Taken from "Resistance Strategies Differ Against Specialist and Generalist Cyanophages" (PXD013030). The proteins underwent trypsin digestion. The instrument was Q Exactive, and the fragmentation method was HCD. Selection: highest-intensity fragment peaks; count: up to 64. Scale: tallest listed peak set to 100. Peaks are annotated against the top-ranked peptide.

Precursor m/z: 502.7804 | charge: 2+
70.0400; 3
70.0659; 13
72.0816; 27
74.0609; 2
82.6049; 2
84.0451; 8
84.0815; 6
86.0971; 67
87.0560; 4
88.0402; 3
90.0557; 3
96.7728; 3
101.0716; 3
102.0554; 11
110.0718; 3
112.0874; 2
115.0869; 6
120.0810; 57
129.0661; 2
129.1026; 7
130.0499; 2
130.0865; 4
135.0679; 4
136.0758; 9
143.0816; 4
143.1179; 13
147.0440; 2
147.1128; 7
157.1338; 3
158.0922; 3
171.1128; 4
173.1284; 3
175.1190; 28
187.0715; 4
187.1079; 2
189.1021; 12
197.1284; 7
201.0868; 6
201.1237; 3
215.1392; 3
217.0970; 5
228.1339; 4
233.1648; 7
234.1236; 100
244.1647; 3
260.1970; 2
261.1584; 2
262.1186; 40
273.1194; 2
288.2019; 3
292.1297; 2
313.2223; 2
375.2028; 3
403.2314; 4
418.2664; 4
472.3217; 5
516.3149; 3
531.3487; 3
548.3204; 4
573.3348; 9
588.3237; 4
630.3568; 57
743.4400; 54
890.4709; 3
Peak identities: 86.0971 [imm(L/I)], 87.0560 [a1], 88.0402 [imm(D)], 112.0874 [imm(R-NH3)], 120.0810 [imm(F)], 143.1179 [internal LG-CO], 158.0922 [y1-NH3], 171.1128 [internal LG], 175.1190 [y1], 228.1339 [internal LGG], 233.1648 [internal FL-CO], 234.1236 [a2], 261.1584 [internal FL], 262.1186 [b2], 273.1194 [y2-NH3], 375.2028 [b3], 403.2314 [y3], 516.3149 [y4], 573.3348 [y5], 630.3568 [y6], 743.4400 [y7]
Top candidate: (cam)-GFLGGILDR
Estimated probability: 70%
Could also be: something unlisted, 30%